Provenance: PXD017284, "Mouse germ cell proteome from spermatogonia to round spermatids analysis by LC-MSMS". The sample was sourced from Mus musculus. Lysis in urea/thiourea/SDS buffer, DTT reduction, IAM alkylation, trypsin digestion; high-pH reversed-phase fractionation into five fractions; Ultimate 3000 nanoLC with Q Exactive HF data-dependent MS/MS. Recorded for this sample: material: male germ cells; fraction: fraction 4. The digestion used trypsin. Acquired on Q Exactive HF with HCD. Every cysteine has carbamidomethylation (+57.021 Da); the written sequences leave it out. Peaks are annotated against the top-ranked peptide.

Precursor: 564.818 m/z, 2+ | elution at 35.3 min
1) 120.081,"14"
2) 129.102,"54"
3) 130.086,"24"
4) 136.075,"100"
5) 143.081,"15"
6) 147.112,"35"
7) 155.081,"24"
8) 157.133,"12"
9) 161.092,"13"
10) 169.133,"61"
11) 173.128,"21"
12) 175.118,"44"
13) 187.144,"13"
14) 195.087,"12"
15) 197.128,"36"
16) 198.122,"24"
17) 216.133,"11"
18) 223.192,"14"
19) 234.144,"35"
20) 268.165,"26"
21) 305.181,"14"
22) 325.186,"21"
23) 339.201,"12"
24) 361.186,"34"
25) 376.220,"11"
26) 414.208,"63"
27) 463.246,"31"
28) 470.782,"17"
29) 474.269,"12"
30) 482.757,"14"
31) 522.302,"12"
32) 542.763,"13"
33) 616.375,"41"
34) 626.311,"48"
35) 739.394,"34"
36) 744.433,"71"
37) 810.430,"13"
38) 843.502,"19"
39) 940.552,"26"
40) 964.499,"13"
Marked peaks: 175.118 [y1] | 616.375 [y6] | 744.433 [y7] | 843.502 [y8] | 940.552 [y9] | 470.782 [y9++] | 161.092 [a2] | 325.186 [PVQ internal]
What it could be:
1) STPVQSAVLAR [confident]
PTMs: none
Calculated monoisotopic mass: 1127.6299 Da
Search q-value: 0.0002
Protein: Zinc finger, MYM-type 6 (Zmym6, Q8BS54)
Protein positions: 298-308
Residues the ladder does not order: S1-T2, S6-A10